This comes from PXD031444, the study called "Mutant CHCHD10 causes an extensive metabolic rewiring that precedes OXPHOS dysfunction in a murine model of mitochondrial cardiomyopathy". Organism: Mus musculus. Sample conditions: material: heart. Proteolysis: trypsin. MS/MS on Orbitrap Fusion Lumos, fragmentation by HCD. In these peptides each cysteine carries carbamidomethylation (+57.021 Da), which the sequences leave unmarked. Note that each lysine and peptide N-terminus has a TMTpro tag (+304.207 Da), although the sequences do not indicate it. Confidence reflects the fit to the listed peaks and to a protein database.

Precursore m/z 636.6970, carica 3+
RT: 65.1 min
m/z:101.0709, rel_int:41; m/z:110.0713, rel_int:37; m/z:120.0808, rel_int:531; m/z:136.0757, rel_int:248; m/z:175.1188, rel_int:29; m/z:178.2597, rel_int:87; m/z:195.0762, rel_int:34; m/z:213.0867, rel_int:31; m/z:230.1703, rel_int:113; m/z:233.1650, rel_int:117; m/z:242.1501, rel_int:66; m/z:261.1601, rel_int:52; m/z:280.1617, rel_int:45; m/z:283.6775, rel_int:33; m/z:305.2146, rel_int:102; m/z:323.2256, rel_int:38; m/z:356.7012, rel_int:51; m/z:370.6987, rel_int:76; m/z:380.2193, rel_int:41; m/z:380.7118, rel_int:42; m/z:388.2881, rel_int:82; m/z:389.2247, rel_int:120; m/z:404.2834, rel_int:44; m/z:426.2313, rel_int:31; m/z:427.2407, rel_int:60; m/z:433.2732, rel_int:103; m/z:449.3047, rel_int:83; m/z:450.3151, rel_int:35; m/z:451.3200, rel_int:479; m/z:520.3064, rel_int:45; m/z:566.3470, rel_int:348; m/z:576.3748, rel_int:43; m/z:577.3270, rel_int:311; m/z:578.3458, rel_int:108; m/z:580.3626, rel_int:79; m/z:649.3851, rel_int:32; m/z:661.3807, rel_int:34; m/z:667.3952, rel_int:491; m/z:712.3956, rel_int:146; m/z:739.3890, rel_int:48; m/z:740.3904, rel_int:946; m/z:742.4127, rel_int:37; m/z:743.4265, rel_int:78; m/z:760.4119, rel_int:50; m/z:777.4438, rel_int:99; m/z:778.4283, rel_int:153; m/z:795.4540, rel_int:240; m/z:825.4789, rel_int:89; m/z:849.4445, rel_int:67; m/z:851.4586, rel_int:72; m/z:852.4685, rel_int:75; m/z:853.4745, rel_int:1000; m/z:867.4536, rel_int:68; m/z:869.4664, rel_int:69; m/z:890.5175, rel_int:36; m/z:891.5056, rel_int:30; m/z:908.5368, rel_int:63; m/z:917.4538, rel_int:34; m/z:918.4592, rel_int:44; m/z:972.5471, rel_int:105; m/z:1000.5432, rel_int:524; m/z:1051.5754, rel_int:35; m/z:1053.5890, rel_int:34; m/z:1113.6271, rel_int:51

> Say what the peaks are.
* 101.07 = imm Q
* 120.08 = imm F
* 136.08 = imm Y
* 233.17 = internal LF-CO
* 242.15 = internal IQ
* 261.16 = internal LF
* 283.68 = y2^2
* 305.21 = whole tag
* 389.22 = y4-H2O^2
* 433.27 = b1
* 451.32 = y1
* 520.31 = b2
* 566.35 = y2
* 577.33 = b3
* 649.39 = y3-H2O
* 667.40 = y3
* 712.40 = a4
* 740.39 = b4
* 777.44 = y4-H2O
* 778.43 = y4-NH3
* 795.45 = y4
* 825.48 = a5
* 853.47 = b5
* 891.51 = y5-NH3
* 908.54 = y5
* 972.55 = a6
* 1000.54 = b6
* 1113.63 = b7

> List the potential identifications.
QSGYLFIQTDK (confidence 99%)

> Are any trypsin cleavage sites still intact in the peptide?
Zero.